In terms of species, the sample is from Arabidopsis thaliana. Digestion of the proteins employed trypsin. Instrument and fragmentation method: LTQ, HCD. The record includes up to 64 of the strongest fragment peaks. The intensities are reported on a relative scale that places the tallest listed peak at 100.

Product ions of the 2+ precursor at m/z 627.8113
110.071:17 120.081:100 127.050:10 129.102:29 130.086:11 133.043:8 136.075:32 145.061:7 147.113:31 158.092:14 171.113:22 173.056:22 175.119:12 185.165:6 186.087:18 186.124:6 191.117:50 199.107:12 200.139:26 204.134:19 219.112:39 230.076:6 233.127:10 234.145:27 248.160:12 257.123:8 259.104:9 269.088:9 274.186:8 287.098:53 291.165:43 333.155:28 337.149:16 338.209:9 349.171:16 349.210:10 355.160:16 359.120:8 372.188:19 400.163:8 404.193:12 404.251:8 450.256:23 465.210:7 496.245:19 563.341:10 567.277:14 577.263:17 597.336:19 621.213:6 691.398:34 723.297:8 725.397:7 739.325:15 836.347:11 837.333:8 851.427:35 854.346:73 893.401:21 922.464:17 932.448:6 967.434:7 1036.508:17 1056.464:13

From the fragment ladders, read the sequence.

The precursor, m/z 627.8113 with charge state 2+, has neutral mass 1253.608 Da.

For the y series, read from the C-terminus and start from water plus a proton (19.018):
y1 147.113: +128.095 = K
y2 248.160: +101.047 = T
y3 349.210: +101.050 = T
y4 450.256: +101.046 = T
y5 563.341: +113.085 = L/I
y 691.398: +128.057 = a gap that may be Q, or A + G (this step gives no order)
y 851.427: +160.029 = C(+57.02)
y 922.464: +71.037 = A
y 1036.508: +114.044 = N
Last y ion to whole peptide (MH+): 218.11 = a gap that may be A + F (this step gives no order)

Start at 1.007 (a proton) and follow the b series from the N-terminus:
b2 219.112: +218.105 = a gap that may be A + F (this step gives no order)
b3 333.155: +114.043 = N
b4 404.193: +71.038 = A

That gives [218.105 Da]NAC(+57.02)[128.057 Da]LTTTK; these steps do not settle the rest. Mass does not tell L from I, so L stands for either.

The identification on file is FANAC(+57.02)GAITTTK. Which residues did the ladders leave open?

The gap of 218.105 is FA, calculated 218.106.
The gap of 128.057 is GA, calculated 128.059.
The whole peptide comes to 1253.607 Da, against 1253.608 measured.

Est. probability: 99%
Ions assigned:
- Imm-F, 120.08
- a2, 191.12
- b2, 219.11
- y8, 851.43
- y7, 691.40
- y1, 147.11
- y1-18, 129.10
- b3, 333.16
- y4, 450.26
- y9, 922.46
- y10, 1036.51
- y2, 248.16
- b4, 404.19
- y1-17, 130.09
- y3, 349.21
- y5, 563.34
- Imm-C(cam), 133.04
- internal ANA, 257.12